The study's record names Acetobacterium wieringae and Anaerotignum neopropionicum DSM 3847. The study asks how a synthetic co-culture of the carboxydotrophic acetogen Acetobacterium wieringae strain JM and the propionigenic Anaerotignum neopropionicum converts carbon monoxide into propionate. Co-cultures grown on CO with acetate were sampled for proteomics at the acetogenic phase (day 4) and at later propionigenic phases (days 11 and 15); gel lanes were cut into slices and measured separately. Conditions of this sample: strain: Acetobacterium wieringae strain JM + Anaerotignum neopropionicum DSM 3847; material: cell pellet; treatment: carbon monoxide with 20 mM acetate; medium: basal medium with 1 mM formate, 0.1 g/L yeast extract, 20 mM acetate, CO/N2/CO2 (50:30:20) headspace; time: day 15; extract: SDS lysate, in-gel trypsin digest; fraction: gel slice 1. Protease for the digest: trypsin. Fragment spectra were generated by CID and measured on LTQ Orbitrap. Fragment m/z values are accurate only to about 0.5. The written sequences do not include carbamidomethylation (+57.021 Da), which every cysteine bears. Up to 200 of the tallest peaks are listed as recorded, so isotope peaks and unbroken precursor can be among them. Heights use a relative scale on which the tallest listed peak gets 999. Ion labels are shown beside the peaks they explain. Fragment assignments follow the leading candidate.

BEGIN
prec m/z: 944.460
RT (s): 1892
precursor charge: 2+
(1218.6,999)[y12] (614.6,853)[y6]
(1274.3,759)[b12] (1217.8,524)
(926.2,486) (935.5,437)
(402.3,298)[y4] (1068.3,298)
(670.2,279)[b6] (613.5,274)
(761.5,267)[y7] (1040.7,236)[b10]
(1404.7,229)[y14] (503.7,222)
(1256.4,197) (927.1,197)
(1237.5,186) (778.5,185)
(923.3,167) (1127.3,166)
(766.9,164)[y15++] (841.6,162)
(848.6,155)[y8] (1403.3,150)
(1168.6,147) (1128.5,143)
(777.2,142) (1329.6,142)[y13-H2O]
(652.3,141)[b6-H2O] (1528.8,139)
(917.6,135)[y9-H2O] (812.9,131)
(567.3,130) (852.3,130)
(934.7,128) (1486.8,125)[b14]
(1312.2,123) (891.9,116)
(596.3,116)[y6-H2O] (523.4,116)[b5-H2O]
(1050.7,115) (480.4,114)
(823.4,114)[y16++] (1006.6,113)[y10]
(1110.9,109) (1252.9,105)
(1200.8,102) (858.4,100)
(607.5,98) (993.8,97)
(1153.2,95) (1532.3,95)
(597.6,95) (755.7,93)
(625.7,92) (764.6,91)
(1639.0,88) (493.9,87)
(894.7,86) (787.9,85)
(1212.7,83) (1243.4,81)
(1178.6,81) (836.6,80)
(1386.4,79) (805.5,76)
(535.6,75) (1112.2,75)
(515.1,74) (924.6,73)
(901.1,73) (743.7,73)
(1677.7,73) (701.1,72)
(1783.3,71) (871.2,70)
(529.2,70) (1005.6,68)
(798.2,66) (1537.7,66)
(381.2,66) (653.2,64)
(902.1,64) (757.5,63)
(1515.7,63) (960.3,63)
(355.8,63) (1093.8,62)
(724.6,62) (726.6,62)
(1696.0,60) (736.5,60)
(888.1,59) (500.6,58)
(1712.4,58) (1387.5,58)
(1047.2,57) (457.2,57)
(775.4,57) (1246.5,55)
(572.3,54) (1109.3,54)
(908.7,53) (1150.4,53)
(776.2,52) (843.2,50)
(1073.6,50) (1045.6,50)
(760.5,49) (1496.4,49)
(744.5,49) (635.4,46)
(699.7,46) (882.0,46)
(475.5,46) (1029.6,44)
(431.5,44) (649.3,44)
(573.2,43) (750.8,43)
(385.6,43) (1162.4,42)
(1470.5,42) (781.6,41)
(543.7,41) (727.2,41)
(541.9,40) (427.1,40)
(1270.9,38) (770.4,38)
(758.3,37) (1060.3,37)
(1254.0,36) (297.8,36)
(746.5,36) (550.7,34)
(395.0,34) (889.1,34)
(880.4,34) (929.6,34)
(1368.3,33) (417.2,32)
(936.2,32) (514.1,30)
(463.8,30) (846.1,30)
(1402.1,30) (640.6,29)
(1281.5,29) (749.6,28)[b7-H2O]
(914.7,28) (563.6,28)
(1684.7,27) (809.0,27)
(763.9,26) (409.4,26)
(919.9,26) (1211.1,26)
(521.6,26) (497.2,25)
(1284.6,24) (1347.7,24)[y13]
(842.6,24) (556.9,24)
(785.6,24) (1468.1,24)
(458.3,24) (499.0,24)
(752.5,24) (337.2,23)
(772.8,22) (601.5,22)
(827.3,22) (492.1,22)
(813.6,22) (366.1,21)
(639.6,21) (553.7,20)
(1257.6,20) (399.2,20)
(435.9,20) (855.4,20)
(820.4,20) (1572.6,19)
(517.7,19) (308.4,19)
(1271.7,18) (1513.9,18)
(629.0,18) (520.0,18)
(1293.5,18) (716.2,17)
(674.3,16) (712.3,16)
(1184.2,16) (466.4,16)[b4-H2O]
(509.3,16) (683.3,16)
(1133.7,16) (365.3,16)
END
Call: ELIQGEPDASSFPN[Deamidated]GGLR (confidence 0.98)
Formula: C81H126N22O30
Explained intensity: 30%
Order not fixed by the main ion series: E1-L2, P7-D8, A9-S10, P13-N14, G15-R18